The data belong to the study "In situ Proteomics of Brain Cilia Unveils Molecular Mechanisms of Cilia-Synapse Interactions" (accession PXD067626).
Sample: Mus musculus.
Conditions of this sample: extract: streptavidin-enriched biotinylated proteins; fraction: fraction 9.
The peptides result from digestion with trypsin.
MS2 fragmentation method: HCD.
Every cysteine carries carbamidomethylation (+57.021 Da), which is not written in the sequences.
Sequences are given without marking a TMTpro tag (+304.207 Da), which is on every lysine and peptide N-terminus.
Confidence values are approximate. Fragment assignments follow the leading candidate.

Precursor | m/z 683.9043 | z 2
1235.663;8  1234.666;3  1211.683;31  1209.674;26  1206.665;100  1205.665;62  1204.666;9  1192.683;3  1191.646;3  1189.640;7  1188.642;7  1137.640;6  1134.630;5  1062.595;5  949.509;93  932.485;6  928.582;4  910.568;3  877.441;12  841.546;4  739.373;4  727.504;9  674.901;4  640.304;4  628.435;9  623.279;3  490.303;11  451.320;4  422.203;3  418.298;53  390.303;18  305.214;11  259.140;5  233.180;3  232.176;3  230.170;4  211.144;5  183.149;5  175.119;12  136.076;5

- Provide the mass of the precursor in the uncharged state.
  It comes to 1365.794 Da, via (m/z − 1.00728) × 2.

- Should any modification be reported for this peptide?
  No, none.

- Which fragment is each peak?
  175.12 y1, 640.30 y5, 739.37 y6, 949.51 y8, 418.30 b1, 628.44 b3, 727.50 b4, 841.55 b5, 928.58 b6, 1192.68 b8, 259.14 y2-NH3, 422.20 y3-NH3, 623.28 y5-NH3, 932.49 y8-NH3, 910.57 b6-H2O, 390.30 a1, 674.90 precursor-H2O²⁺, 183.15 internal PL-CO, 211.14 internal PL, 136.08 imm Y, 305.21 intact tag

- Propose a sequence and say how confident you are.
  #1 LPLVNSYTR - 99%

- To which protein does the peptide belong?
  Huntingtin (Htt, P42859), residues 2379 to 2387.

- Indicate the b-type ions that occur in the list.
  b1, b3, b4, b5, b6 and b8.